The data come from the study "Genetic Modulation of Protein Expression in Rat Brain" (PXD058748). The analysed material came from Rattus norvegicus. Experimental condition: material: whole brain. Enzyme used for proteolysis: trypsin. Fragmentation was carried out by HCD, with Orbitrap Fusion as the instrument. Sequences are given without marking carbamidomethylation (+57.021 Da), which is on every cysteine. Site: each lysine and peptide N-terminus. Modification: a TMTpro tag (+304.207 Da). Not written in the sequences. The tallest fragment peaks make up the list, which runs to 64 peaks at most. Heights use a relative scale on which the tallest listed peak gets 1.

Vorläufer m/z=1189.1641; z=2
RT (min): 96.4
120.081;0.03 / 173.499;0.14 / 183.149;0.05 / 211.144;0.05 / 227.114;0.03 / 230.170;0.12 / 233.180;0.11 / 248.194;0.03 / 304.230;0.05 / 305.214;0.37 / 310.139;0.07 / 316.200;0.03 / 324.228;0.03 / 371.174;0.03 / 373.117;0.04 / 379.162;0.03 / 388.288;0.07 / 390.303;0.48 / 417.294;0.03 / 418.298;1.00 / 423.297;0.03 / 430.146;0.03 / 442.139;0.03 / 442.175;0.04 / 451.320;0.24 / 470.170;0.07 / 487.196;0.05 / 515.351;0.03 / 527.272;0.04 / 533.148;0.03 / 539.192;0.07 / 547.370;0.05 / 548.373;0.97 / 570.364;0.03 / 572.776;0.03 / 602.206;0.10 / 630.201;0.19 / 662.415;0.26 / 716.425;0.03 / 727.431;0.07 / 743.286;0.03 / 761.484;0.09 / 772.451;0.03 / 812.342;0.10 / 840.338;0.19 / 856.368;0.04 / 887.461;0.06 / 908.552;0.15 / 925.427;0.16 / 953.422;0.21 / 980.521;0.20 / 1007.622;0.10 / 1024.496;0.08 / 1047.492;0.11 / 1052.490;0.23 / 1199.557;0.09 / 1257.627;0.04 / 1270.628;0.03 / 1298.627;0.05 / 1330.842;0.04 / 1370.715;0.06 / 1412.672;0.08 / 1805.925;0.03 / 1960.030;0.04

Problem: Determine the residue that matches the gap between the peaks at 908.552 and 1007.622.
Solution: That is a gap of 99.070, so it matches valine (V) (residue mass 99.068).

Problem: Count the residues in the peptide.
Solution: 15 residues in total.

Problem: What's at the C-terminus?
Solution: Lysine, written K.

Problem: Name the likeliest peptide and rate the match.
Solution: LPPDCCPLLVFVNPK, probability 99%

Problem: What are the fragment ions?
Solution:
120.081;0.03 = Imm-F / 173.499;0.14 = n/a / 183.149;0.05 = int. PL-CO / 211.144;0.05 = int. PL / 227.114;0.03 = n/a / 230.170;0.12 = n/a / 233.180;0.11 = n/a / 248.194;0.03 = n/a / 304.230;0.05 = n/a / 305.214;0.37 = cleaved tag / 310.139;0.07 = int. PPD / 316.200;0.03 = n/a / 324.228;0.03 = int. PLL / 371.174;0.03 = int. CPL / 373.117;0.04 = int. PDC / 379.162;0.03 = n/a / 388.288;0.07 = n/a / 390.303;0.48 = a1 / 417.294;0.03 = n/a / 418.298;1.00 = b1 / 423.297;0.03 = int. PLLV / 430.146;0.03 = n/a / 442.139;0.03 = n/a / 442.175;0.04 = n/a / 451.320;0.24 = y1 / 470.170;0.07 = int. PPDC / 487.196;0.05 = n/a / 515.351;0.03 = b2 / 527.272;0.04 = n/a / 533.148;0.03 = int. PDCC / 539.192;0.07 = n/a / 547.370;0.05 = n/a / 548.373;0.97 = y2 / 570.364;0.03 = int. PLLVF / 572.776;0.03 = n/a / 602.206;0.10 = n/a / 630.201;0.19 = int. PPDCC / 662.415;0.26 = y3 / 716.425;0.03 = n/a / 727.431;0.07 = b4 / 743.286;0.03 = int. PDCCPL / 761.484;0.09 = y4 / 772.451;0.03 = n/a / 812.342;0.10 = n/a / 840.338;0.19 = n/a / 856.368;0.04 = n/a / 887.461;0.06 = b5 / 908.552;0.15 = y5 / 925.427;0.16 = n/a / 953.422;0.21 = n/a / 980.521;0.20 = y14²⁺ / 1007.622;0.10 = y6 / 1024.496;0.08 = n/a / 1047.492;0.11 = b6 / 1052.490;0.23 = n/a / 1199.557;0.09 = n/a / 1257.627;0.04 = b8 / 1270.628;0.03 = n/a / 1298.627;0.05 = n/a / 1330.842;0.04 = y9 / 1370.715;0.06 = b9 / 1412.672;0.08 = n/a / 1805.925;0.03 = n/a / 1960.030;0.04 = y14

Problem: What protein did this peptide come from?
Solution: Diacylglycerol kinase theta (Dgkq, D3ZEY4), residues 577 to 591.

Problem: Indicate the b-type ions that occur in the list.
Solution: b1, b2, b4, b5, b6, b8 and b9.

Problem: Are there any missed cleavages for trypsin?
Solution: Count: 0.